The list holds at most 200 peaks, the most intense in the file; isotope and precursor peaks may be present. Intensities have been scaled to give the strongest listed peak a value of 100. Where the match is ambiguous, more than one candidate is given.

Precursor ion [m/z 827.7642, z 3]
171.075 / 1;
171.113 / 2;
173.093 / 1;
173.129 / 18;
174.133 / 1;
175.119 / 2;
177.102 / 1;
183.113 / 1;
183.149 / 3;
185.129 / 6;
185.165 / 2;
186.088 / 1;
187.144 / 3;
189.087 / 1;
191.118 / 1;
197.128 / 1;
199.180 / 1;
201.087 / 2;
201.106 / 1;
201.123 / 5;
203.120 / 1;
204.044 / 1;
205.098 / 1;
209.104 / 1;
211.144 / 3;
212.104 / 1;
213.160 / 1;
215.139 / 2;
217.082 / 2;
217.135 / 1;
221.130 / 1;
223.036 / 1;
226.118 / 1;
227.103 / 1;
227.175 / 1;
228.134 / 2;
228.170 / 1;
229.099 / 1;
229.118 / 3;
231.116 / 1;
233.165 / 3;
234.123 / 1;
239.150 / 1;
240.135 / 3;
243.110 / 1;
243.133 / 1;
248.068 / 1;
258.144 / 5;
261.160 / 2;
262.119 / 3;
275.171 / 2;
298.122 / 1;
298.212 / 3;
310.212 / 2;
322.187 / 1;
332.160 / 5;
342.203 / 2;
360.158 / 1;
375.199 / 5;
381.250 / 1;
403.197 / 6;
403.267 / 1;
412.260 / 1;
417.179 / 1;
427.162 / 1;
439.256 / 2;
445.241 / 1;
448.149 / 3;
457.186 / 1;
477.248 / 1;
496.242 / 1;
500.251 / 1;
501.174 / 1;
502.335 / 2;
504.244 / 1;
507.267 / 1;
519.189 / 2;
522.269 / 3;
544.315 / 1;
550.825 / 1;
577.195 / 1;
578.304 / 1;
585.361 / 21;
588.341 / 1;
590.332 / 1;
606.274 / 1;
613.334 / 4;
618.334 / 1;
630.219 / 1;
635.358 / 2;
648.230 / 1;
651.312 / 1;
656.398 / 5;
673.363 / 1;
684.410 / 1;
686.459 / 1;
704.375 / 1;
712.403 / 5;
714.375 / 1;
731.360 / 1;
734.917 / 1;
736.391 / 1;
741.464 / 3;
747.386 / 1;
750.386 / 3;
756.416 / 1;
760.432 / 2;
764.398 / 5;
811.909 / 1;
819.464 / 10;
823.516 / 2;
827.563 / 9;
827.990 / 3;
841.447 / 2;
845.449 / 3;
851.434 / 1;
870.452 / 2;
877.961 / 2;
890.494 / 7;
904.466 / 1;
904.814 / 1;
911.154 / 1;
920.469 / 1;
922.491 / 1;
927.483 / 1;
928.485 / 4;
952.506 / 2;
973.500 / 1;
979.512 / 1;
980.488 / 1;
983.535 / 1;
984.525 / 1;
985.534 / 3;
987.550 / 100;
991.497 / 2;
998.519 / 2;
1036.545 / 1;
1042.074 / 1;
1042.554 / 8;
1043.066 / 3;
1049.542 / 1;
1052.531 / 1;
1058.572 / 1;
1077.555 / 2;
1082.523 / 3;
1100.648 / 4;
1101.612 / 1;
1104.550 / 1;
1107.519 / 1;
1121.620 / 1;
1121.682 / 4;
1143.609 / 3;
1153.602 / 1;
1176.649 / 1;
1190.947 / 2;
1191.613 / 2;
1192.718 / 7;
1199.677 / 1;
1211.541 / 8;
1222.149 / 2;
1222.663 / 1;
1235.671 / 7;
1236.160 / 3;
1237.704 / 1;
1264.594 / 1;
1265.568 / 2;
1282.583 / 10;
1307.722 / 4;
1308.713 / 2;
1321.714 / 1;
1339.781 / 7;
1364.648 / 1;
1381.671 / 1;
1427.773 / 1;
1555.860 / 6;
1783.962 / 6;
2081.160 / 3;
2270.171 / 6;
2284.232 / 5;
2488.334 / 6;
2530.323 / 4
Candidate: LFNFLESC(+57.02)AEAVIPAYAPIVEK [confident]
Elemental formula: C116H177N25O33S; Calculated mass: 2480.2661 Da; Explained intensity: 49%; Bond coverage: 14 of 21; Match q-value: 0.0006; Protein match: coproporphyrinogen oxidase (NEMVEDRAFT_v1g229388, A7S4S5); Residues the ladder does not order: L1-F2, C8-E10, P18-K22
Peak annotations: 171.113 -> internal AV | 173.093 -> internal AE-CO | 183.149 -> internal IP-CO | 185.165 -> internal VI-CO | 189.087 -> internal ES-CO | 201.087 -> internal AE | 201.123 -> internal VE-CO | 211.144 -> internal IP | 213.160 -> internal VI | 215.139 -> internal LE-CO | 217.082 -> internal ES | 229.118 -> internal VE | 233.165 -> a2 | 234.123 -> internal FN-CO | 243.133 -> internal LE | 248.068 -> internal SC(+57.02) | 258.144 -> y2-H2O | 261.160 -> b2 | 262.119 -> internal FN | 310.212 -> internal VIP | 332.160 -> internal PAY | 342.203 -> internal IVE | 375.199 -> b3 | 381.250 -> internal AVIP | 403.197 -> internal PAYA | 439.256 -> internal PIVE | 448.149 -> internal ESC(+57.02)A | 500.251 -> internal PAYAP | 504.244 -> internal NFLE | 522.269 -> b4 | 550.825 -> y10^2 | 585.361 -> y5 | 613.334 -> internal PAYAPI | 618.334 -> b5-NH3 | 635.358 -> b5 | 656.398 -> y6 | 747.386 -> b6-NH3 | 764.398 -> b6 | 819.464 -> y7 | 851.434 -> b7 | 890.494 -> y8 | 987.550 -> y9 | 1100.648 -> y10 | 1211.541 -> b10 | 1265.568 -> b11-NH3 | 1282.583 -> b11 | 1381.671 -> b12

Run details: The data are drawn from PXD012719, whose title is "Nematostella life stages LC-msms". The biological source of the sample is Nematostella vectensis. The digestion used trypsin. Source instrument: Q Exactive. The peak lists were processed by MaxQuant, which moves fragments of known charge to their 1+ m/z.